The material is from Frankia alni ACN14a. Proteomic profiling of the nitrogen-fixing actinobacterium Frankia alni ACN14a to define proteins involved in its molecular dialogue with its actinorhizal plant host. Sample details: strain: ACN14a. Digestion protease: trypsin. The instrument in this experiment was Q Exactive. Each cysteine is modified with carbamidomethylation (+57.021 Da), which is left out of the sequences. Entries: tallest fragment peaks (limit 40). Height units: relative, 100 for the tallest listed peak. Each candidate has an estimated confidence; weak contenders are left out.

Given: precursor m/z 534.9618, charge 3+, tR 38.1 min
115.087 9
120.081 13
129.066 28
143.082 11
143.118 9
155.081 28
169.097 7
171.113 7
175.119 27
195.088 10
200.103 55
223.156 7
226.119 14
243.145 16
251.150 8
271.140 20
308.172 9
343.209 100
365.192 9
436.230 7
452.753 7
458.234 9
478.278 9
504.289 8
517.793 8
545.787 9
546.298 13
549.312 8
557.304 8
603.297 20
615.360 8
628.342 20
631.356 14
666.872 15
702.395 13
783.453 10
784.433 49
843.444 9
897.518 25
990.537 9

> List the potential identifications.
AGAAAGLGHLGVAVDPAR [confident]

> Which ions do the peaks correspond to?
343.209 y3+ | 200.103 b3+ | 784.433 y8+ | 129.066 b2+ | 175.119 y1+ | 897.518 y9+ | 628.342 y6+ | 271.140 b4+ | 243.145 a4+ | 666.872 y14++ | 631.356 y13++ | 702.395 y15++ | 546.298 y11++ | 143.082 int(AA) | 195.088 int(GH) | 143.118 int(GL-CO) | 115.087 int(AA-CO) | 308.172 int(LGH) | 365.192 int(GLGH) | 458.234 y4+ | 517.793 y10++ | 557.304 y5+ | 251.150 int(HL) | 171.113 int(GL) | 169.097 int(PA) | 223.156 int(HL-CO)